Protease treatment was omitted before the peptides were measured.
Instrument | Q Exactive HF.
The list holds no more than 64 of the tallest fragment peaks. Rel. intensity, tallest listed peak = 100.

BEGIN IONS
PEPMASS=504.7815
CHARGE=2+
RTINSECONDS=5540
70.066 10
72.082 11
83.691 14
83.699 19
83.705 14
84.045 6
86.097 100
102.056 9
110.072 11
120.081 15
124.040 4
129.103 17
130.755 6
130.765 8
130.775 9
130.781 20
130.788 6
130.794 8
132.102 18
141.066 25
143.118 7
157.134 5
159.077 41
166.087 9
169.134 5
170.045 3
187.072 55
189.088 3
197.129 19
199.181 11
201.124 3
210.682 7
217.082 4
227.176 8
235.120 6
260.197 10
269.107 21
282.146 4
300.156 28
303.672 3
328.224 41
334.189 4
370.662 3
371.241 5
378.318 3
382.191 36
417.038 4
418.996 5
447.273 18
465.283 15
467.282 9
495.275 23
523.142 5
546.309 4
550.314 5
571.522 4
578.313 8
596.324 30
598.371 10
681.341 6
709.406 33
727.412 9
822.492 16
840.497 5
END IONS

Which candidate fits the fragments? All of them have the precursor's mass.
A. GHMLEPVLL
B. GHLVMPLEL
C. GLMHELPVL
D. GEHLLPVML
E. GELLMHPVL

GELLMHPVL, choice E.

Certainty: 0.99
Matched peaks: 86.097 immonium L/I, 187.072 b2, 328.224 y3, 159.077 a2, 382.191 LMH internal, 709.406 y6, 596.324 y5, 300.156 b3, 495.275 LLMH internal, 269.107 MH internal, 197.129 PV internal, 447.273 y4-H2O, 132.102 y1, 822.492 y7, 465.283 y4, 110.072 immonium H, 199.181 LL-CO internal, 72.082 immonium V, 70.066 immonium P, 102.056 immonium E, 227.176 LL internal, 84.045 immonium E-H2O, 681.341 b6, 235.120 HP internal, 169.134 PV-CO internal, 282.146 b3-H2O, 334.189 HPV internal